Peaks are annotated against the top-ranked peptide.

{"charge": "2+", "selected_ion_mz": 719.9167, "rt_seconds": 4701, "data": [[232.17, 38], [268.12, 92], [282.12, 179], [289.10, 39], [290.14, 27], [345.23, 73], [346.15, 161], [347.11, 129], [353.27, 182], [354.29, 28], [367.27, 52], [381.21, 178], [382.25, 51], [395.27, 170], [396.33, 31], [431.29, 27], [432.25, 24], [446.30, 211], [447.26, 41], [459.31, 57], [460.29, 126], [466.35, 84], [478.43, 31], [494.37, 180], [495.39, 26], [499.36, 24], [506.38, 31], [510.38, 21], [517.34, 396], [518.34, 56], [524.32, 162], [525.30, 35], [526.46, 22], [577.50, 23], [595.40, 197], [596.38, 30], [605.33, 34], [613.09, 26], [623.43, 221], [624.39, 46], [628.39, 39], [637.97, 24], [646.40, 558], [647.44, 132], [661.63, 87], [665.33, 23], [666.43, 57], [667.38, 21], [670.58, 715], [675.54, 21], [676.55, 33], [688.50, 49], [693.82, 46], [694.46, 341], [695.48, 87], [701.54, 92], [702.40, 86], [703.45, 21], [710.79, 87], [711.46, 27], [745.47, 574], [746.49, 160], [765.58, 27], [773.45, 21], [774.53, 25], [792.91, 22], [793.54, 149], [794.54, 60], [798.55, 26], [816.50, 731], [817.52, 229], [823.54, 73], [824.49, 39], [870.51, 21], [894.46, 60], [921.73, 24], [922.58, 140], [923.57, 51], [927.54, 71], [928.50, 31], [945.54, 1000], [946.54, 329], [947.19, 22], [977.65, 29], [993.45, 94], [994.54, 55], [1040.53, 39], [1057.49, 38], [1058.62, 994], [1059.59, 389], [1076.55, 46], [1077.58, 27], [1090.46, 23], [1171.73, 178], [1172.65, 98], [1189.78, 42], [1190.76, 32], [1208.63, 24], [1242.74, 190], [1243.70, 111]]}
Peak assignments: {"945.54": "y9", "1058.62": "y10", "816.50": "y8", "670.58": "y13^2", "745.47": "y7", "646.40": "y6", "517.34": "y5", "1059.59": "y10 isotope", "694.46": "b7", "946.54": "y9 isotope", "817.52": "y8 isotope", "623.43": "b6", "446.30": "y4", "595.40": "a6", "1242.74": "y12", "353.27": "a4", "494.37": "b5", "381.21": "b4", "1171.73": "y11", "746.49": "y7 isotope", "793.54": "b8", "922.58": "b9", "647.44": "y6 isotope", "1243.70": "y12 isotope", "1172.65": "y11 isotope", "268.12": "b3", "661.63": "y13-18^2", "710.79": "prec-18^2", "695.48": "b7 isotope", "466.35": "a5", "345.23": "y3", "927.54": "y9-18", "794.54": "b8 isotope", "666.43": "a7", "518.34": "y5 isotope", "382.25": "b4 isotope", "923.57": "b9 isotope", "624.39": "b6 isotope", "1076.55": "b11-18", "1189.78": "b12-18", "447.26": "y4 isotope", "628.39": "y6-18", "1040.53": "y10-18", "232.17": "y2", "605.33": "b6-18", "1190.76": "b12-18 isotope", "1077.58": "b11-18 isotope", "765.58": "a8", "798.55": "y8-18", "495.39": "b5 isotope", "499.36": "y5-18"}
Best candidate: VPAILEAVEATLGR
Confidence: 99%
Other candidates: none found
Theoretical neutral mass: 1437.8191 Da | Explained intensity: 80% | Cleavages seen: 12 of 13 | Precursor neutral mass: 1437.819 Da

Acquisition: Protease: trypsin. Note that the data were acquired on LTQ Orbitrap Velos with CID fragmentation. Fragment masses are of low resolution, good to about 0.5 m/z.